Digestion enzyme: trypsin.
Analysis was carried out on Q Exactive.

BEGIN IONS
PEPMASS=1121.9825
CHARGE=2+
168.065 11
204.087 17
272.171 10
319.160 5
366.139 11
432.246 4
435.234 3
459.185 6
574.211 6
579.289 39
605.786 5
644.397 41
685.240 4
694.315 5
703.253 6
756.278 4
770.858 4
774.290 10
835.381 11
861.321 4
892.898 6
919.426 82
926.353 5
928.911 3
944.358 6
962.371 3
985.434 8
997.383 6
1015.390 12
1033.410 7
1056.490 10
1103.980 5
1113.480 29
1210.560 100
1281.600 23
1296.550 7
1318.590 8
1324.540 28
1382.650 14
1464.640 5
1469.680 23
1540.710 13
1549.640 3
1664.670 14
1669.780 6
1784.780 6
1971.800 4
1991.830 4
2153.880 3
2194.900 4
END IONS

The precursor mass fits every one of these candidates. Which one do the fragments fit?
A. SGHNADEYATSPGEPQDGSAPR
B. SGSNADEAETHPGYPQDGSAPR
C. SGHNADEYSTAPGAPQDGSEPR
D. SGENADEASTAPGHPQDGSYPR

Option D, SGENADEASTAPGHPQDGSYPR. Matches among the b and y ions: 2 for A, 6 for B, 2 for C and 29 for D.

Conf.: high
Labelled peaks: y2 (272.171) | y3 (435.234) | b5 (459.185) | b6 (574.211) | y5 (579.289) | y11^2 (605.786) | b7-18 (685.240) | y6 (694.315) | b7 (703.253) | b8-18 (756.278) | y15^2 (770.858) | b8 (774.290) | y16^2 (835.381) | b9 (861.321) | y17^2 (892.898) | y8 (919.426) | b10-18 (944.358) | b10 (962.371) | y19^2 (985.434) | b11-18 (1015.390) | b11 (1033.410) | y9 (1056.490) | p-17^2 (1113.480) | y11 (1210.560) | y12 (1281.600) | a14 (1296.550) | b14 (1324.540) | y13 (1382.650) | y14 (1469.680) | y15 (1540.710) | b16 (1549.640) | b17 (1664.670) | y16 (1669.780) | y17 (1784.780) | b20 (1971.800)